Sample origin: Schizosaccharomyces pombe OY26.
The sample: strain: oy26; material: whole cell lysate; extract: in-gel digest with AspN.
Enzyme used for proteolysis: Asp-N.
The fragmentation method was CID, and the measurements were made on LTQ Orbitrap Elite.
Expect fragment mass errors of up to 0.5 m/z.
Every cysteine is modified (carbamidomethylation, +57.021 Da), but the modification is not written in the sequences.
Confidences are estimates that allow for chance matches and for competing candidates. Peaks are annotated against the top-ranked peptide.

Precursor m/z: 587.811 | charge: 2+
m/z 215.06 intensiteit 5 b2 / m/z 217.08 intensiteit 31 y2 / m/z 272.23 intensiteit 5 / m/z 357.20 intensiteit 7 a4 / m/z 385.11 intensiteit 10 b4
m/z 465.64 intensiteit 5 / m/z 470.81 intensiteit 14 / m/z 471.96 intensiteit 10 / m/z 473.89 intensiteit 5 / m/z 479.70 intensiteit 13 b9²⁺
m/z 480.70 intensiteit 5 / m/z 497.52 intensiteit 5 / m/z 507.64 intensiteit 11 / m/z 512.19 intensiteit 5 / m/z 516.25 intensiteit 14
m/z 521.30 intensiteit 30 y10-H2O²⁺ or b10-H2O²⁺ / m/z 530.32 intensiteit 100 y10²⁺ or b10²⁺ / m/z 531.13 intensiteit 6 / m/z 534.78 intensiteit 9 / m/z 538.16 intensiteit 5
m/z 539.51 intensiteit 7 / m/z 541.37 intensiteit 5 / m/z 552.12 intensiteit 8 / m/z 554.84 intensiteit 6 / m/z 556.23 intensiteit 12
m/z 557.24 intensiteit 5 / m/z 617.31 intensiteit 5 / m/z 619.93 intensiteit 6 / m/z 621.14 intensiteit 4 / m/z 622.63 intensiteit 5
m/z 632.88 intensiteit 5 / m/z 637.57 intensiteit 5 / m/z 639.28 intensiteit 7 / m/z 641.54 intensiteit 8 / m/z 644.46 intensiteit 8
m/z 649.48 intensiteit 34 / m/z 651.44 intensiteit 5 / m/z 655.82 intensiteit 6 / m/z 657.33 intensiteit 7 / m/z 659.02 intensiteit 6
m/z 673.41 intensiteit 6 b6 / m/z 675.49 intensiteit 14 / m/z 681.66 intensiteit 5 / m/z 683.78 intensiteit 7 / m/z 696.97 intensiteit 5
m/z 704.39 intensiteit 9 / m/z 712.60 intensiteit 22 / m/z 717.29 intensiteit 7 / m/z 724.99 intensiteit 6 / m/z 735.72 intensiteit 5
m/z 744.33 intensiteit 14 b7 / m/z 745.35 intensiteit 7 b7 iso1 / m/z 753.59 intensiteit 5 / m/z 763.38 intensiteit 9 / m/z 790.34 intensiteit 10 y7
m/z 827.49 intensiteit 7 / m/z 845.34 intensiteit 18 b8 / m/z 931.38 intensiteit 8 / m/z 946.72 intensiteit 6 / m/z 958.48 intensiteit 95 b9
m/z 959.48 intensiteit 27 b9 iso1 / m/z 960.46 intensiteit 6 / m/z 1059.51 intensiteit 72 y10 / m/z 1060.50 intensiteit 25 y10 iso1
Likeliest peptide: DVGIKCATITP
Conf.: moderate
Competing matches: VDGIKCATITP [very weak]